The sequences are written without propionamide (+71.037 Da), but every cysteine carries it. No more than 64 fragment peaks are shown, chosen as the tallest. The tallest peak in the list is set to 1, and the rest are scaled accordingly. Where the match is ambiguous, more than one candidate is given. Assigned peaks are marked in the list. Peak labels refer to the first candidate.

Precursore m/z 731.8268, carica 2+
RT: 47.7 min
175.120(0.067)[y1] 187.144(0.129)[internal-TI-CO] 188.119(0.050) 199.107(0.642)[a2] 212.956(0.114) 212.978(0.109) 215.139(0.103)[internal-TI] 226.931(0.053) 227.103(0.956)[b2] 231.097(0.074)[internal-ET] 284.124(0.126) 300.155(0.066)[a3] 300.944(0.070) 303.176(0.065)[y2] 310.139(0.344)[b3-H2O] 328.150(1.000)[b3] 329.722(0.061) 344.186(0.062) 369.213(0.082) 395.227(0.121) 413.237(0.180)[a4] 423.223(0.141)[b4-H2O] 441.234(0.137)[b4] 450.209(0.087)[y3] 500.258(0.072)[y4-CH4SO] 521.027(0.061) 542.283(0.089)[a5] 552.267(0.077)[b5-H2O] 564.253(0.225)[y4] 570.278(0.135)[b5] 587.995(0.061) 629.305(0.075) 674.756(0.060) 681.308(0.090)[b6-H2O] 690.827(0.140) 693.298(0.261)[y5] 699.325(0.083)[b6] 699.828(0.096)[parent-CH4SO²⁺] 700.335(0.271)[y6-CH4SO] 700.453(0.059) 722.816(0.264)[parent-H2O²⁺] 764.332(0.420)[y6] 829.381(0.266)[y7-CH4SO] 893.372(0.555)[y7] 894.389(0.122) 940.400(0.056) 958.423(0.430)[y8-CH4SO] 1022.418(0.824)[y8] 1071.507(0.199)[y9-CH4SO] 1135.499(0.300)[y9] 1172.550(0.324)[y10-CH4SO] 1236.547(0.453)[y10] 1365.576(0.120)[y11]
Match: PETIEEAENM[Oxidation]QR
Match probability: 0.99
Alternative assignments: -
Modified residues: oxidation on M10
Formula: C58H95N17O25S
Precursor mass error: -1.0 ppm
Backbone bonds with an ion: 11 of 11
Source protein: Solute carrier family 22 member 2 (SLC22A2, E1BHW6)
Measured neutral mass: 1461.639 Da
Peptide ends: one end was not made by the enzyme
Order not shown by the fragments: none

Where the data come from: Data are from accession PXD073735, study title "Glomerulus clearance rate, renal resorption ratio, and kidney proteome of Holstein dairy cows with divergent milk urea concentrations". The sample is from Bos taurus. Recorded for this sample: strain: German Holstein; material: kidney cortex and medulla; medium: total mixed ration, 15% crude protein. Proteins were digested with trypsin. Mass spectrometer: Q Exactive HF.